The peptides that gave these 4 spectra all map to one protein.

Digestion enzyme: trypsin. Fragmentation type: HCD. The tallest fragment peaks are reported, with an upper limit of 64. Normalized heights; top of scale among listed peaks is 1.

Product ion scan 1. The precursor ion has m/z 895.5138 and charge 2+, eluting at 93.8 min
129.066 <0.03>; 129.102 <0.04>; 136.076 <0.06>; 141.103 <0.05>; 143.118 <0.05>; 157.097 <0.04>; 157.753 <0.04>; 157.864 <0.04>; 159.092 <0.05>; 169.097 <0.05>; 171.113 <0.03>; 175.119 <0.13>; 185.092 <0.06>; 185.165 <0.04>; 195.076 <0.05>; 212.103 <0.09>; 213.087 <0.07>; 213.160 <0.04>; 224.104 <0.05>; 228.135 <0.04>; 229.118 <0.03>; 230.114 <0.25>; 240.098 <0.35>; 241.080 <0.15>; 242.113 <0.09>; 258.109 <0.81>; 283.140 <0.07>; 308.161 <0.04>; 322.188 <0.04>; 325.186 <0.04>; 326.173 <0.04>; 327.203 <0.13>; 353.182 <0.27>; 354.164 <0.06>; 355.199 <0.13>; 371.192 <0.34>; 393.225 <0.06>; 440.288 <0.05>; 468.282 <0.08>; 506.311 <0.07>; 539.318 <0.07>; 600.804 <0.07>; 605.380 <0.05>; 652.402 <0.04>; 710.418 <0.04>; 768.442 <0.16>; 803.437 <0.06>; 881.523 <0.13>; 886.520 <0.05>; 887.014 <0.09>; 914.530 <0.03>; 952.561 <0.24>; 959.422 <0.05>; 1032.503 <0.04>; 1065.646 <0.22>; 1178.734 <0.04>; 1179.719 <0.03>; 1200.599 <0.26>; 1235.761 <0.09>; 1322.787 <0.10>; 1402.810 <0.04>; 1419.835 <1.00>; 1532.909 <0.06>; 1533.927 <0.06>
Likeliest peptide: QEIPSGLLALYVLAFR, near certain
Annotation:
175.12,y1
322.19,y2
393.23,y3
506.31,y4
605.38,y5
768.44,y6
881.52,y7
952.56,y8
1065.65,y9
1178.73,y10
1235.76,y11
1322.79,y12
1419.84,y13
710.42,y13++
1532.91,y14
258.11,b2
371.19,b3
1402.81,y13-NH3
240.10,b2-H2O
241.08,b2-NH3
353.18,b3-H2O
354.16,b3-NH3
230.11,a2
886.52,prec-H2O++
143.12,int GL-CO
157.10,int PS-CO
171.11,int GL
185.09,int PS
185.17,int VL-CO
213.16,int VL
224.10,int PSG-H2O
242.11,int PSG
355.20,int IPSG
468.28,int PSGLL
539.32,int PSGLLA
136.08,Imm-Y
887.01,prec-H2O++ isotope

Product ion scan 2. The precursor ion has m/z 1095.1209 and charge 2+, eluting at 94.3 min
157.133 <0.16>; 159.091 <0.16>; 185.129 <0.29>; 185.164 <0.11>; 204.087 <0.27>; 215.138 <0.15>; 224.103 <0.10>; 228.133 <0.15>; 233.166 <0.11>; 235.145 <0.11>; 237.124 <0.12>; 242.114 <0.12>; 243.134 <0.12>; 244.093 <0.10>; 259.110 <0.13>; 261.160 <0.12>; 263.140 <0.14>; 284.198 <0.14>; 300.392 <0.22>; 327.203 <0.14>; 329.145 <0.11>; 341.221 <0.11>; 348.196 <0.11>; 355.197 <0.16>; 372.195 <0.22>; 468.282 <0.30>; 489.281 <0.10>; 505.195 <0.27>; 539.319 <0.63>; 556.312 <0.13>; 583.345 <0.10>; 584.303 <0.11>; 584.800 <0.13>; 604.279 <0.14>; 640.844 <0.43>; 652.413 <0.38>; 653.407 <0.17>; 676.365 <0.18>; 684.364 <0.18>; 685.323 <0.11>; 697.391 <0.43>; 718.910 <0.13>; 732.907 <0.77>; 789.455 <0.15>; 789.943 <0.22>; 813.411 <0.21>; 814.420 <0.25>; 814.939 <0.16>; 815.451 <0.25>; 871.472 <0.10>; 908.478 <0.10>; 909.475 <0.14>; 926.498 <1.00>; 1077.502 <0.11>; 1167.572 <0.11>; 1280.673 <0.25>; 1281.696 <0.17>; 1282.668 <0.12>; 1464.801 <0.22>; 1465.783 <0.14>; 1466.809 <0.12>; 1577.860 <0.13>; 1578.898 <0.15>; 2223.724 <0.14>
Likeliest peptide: KLNEAQEIPSGLLALYVLAF, very likely
Annotation:
237.12,y2
556.31,b5
684.36,b6
813.41,b7
926.50,b8
584.30,b11++
1280.67,b12
640.84,b12++
697.39,b13++
1464.80,b14
732.91,b14++
1577.86,b15
789.46,b15++
908.48,b8-H2O
909.48,b8-NH3
224.10,int PSG-H2O
242.11,int PSG
284.20,int GLL
329.15,int EAQ
355.20,int IPSG
468.28,int PSGLL
539.32,int PSGLLA
584.80,b11++ isotope

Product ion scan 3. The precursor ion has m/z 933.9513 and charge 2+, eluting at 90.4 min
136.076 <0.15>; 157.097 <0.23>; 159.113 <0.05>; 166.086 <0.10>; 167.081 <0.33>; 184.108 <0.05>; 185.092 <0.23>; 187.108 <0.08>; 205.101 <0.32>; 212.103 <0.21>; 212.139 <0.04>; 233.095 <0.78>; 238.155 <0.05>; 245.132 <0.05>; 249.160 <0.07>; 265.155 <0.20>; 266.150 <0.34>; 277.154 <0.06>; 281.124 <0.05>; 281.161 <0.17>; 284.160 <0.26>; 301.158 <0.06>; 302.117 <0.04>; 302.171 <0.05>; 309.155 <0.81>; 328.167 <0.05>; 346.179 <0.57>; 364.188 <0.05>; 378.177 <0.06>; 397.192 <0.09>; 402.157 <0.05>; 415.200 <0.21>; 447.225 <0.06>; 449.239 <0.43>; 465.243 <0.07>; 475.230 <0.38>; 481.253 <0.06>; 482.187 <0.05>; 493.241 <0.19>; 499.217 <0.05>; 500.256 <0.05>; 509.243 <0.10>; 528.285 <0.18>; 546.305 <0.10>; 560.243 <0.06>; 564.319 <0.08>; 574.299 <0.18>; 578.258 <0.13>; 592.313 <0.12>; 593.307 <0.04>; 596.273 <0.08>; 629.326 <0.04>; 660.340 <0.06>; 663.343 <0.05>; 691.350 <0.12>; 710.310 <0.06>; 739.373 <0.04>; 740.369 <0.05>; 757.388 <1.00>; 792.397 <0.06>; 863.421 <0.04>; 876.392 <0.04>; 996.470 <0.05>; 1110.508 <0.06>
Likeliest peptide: TMLYSITADNPPNPSVF, near certain
Annotation:
166.09,y1
265.16,y2
449.24,y4
660.34,y6
757.39,y7
233.10,b2
346.18,b3
509.24,b4
596.27,b5
996.47,b9
1110.51,b10
739.37,y7-H2O
740.37,y7-NH3
328.17,b3-H2O
578.26,b5-H2O
691.35,b6-H2O
792.40,b7-H2O
205.10,a2
157.10,int PS-CO
159.11,int SV-CO
167.08,int PS-H2O
184.11,int NP-CO
185.09,int PS
187.11,int SV
212.10,int NP
245.13,int ML
249.16,int LY-CO
266.15,int PSV-H2O
277.15,int LY
284.16,int PSV
302.17,int SIT
309.16,int NPP
364.19,int LYS
493.24,int PPNPS
592.31,int PPNPSV
136.08,Imm-Y

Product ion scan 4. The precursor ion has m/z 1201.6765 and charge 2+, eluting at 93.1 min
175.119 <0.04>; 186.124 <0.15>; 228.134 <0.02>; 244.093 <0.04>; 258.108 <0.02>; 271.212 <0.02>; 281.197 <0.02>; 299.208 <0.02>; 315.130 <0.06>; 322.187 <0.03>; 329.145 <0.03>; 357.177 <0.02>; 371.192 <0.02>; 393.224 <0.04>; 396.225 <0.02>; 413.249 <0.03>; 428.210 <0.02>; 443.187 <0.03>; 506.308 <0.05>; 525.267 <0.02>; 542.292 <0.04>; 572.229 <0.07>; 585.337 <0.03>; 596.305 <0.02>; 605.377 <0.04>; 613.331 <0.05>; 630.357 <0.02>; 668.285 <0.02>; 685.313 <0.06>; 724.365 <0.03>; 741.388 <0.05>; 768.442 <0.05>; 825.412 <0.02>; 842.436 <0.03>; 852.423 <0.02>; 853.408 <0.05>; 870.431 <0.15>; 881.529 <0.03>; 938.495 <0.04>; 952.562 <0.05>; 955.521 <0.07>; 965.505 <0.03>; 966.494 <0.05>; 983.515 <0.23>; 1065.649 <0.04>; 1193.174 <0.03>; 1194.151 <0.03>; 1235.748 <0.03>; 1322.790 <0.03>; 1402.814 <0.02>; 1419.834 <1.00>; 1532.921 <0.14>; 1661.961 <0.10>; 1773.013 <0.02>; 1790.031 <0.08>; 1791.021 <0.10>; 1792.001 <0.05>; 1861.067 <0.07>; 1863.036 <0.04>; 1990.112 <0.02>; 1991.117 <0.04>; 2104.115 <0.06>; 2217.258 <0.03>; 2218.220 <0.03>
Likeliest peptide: [Carbamidomethyl]-KLNEAQEIPSGLLALYVLAFR, very likely
Annotation:
175.12,y1
322.19,y2
393.22,y3
506.31,y4
605.38,y5
768.44,y6
881.53,y7
952.56,y8
1065.65,y9
1235.75,y11
1322.79,y12
1419.83,y13
1532.92,y14
1661.96,y15
1790.03,y16
1861.07,y17
1990.11,y18
186.12,b1
299.21,b2
413.25,b3
542.29,b4
613.33,b5
741.39,b6
870.43,b7
983.52,b8
1402.81,y13-NH3
281.20,b2-H2O
396.23,b3-NH3
525.27,b4-NH3
596.31,b5-NH3
724.37,b6-NH3
852.42,b7-H2O
853.41,b7-NH3
965.51,b8-H2O
966.49,b8-NH3
271.21,a2
585.34,a5
842.44,a7
955.52,a8
228.13,int LN
244.09,int NE
258.11,int QE
315.13,int NEA
329.15,int EAQ
357.18,int LNE
371.19,int QEI
443.19,int NEAQ
1791.02,y16 isotope
1991.12,y18 isotope

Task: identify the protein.
Transcobalamin 1 (TCN1, A0A0B4UD87, Leucoraja erinaceus).

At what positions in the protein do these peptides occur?
TMLYSITADNPPNPSVF (34-50), KLNEAQEIPSGLLALYVLAF (78-97), KLNEAQEIPSGLLALYVLAFR (78-98), QEIPSGLLALYVLAFR (83-98).

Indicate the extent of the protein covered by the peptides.
Of 417 residues, they cover 38 (9%).